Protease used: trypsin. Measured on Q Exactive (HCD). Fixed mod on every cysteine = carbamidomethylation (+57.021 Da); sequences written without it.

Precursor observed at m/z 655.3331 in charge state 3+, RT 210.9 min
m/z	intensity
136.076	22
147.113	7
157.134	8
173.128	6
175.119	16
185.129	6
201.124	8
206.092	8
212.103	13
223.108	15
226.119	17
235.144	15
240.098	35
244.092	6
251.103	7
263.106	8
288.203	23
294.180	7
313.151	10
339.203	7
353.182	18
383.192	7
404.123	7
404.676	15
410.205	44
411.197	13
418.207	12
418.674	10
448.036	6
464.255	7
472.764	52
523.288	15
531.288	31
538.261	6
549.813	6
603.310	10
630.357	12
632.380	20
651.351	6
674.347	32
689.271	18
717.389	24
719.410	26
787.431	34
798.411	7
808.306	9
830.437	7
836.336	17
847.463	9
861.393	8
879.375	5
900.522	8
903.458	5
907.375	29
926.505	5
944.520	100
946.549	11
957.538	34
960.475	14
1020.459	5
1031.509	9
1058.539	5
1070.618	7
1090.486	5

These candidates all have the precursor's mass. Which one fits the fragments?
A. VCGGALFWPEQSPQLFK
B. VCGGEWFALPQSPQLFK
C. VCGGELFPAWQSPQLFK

B, that is, VCGGEWFALPQSPQLFK. b and y ions matched to peaks: 5 for A, 11 for B and 5 for C.

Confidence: 0.99
Peak labels: {"944.520": "y8", "472.764": "y8²⁺", "410.205": "internal PQSP", "907.375": "b8", "719.410": "y6", "632.380": "y5", "689.271": "b6", "836.336": "b7", "313.151": "internal PQS", "847.463": "y7", "830.437": "y7-NH3", "339.203": "internal LPQ", "464.255": "y8-NH3²⁺", "147.113": "y1", "294.180": "y2", "404.123": "internal CGGE", "538.261": "internal PQSPQ", "244.092": "internal GGE", "879.375": "a8", "926.505": "y8-H2O", "1020.459": "b9"}